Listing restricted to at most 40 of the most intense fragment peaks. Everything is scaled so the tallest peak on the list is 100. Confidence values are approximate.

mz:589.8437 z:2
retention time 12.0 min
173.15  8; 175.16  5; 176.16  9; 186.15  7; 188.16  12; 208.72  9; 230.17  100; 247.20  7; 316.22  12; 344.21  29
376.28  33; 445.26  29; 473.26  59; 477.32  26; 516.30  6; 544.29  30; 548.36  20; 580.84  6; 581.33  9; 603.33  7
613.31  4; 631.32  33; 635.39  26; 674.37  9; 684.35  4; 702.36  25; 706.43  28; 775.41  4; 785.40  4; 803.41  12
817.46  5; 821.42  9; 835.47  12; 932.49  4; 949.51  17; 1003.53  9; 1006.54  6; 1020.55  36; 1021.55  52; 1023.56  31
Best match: (tmt)-NEASATK(tmt)
Assignment confidence: 99%
Mods: a TMT 6/10/11-plex tag on the N-terminus and a TMT 6/10/11-plex tag on K7
Molecular formula: C44[13C]8H89N11[15N]2O17
Intensity explained: 71%
Cleavages seen: 6 of 6
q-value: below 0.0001
Protein's organism: Homo sapiens
Labelled peaks: 376.28 = y1 | 477.32 = y2 | 548.36 = y3 | 635.39 = y4 | 706.43 = y5 | 835.47 = y6 | 344.21 = b1 | 473.26 = b2 | 544.29 = b3 | 631.32 = b4 | 702.36 = b5 | 803.41 = b6 | 817.46 = y6-H2O | 613.31 = b4-H2O | 684.35 = b5-H2O | 785.40 = b6-H2O | 316.22 = a1 | 445.26 = a2 | 516.30 = a3 | 603.33 = a4 | 674.37 = a5 | 775.41 = a6 | 580.84 = p-H2O^2 | 581.33 = p-NH3^2 | 230.17 = whole tag

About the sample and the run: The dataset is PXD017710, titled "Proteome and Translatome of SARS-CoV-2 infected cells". The origin of the sample is Homo sapiens. The sample: run type: fraction series; material: cells; fraction: 3. Protein digestion was performed with trypsin. The fragmentation method was HCD, and the measurements were made on Q Exactive HF.